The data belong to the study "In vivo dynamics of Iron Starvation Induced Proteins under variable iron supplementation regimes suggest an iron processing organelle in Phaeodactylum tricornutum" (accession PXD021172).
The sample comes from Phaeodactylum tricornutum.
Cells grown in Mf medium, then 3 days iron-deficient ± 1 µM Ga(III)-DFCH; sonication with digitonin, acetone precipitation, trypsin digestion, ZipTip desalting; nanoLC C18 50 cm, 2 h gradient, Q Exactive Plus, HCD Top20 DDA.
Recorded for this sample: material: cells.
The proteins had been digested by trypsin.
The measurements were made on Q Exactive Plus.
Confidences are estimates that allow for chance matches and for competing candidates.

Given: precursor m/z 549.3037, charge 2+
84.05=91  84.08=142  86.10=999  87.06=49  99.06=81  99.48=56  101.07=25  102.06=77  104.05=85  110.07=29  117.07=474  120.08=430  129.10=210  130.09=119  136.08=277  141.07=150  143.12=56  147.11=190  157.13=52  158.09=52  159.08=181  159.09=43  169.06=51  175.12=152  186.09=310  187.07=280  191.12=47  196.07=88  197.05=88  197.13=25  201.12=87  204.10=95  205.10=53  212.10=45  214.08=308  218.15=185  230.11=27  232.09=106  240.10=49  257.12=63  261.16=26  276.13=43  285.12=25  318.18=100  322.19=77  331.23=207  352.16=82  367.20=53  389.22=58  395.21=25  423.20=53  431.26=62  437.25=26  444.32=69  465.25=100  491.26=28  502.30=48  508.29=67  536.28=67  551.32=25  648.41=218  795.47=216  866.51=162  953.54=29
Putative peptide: (+57.02)-SSAFGFLLAK
Reliability: strong, 85%
PTMs: carbamidomethylation on the N-terminus
Elemental formula: C52H80N12O14
Precursor error: +1.0 ppm
Matched intensity: 66%
Bond coverage: 8 of 9
Species: Phaeodactylum tricornutum
Precursor neutral mass: 1096.593 Da
Order not shown by the fragments: G5-F6
Annotation: Imm-K-NH3 (84.08), Imm-L/I (86.10), a1 (117.07), Imm-F (120.08), y1-H2O (129.10), y1-NH3 (130.09), SA-H2O internal (141.07), y1 (147.11), SA internal (159.08), y2-NH3 (201.12), a2 (204.10), FG internal (205.10), b2-H2O (214.08), y2 (218.15), b2 (232.09), FL internal (261.16), AFG internal (276.13), b3-H2O (285.12), GFL internal (318.18), y3 (331.23), FGF internal (352.16), AFGF internal (423.20), GFLL internal (431.26), y4 (444.32), FGFL internal (465.25), y6 (648.41), y7 (795.47), y8 (866.51), y9 (953.54)